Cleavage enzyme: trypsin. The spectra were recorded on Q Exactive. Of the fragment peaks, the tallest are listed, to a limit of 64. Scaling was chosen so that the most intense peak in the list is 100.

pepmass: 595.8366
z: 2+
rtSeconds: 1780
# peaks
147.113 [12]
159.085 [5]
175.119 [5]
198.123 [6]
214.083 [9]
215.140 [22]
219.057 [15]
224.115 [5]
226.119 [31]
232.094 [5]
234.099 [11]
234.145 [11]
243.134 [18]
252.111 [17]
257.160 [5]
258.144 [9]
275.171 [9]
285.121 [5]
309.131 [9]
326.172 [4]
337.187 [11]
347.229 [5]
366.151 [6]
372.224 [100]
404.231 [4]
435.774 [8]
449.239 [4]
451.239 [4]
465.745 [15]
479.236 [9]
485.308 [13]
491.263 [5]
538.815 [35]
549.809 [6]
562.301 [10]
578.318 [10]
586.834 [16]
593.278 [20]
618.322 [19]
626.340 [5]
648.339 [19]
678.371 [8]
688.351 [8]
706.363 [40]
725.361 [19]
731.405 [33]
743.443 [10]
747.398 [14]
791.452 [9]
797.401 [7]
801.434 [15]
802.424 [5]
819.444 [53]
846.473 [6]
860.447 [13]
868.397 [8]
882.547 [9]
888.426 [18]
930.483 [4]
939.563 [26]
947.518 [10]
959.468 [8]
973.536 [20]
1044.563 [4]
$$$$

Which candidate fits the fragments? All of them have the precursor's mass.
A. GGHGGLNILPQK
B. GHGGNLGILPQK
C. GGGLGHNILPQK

A - GGHGGLNILPQK.

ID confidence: firm, 99%
Matched peaks:
ion	m/z
y(3)	372.224
b(9)	819.444
b(8)	706.363
y(10)++	538.815
internal-PQ	226.119
y(9)	939.563
b(7)	593.278
b(3)	252.111
parent-H2O++	586.834
b(9)-H2O	801.434
y(4)	485.308
y(1)	147.113
b(3)-H2O	234.099
a(9)	791.452
b(4)	309.131
b(6)	479.236
y(2)	275.171
y(2)-NH3	258.144
y(8)	882.547
a(8)	678.371
b(8)-H2O	688.351
internal-PQ-CO	198.123
b(5)	366.151
a(3)	224.115
y(2)-H2O	257.160
b(9)-NH3	802.424
a(6)	451.239
b(11)	1044.563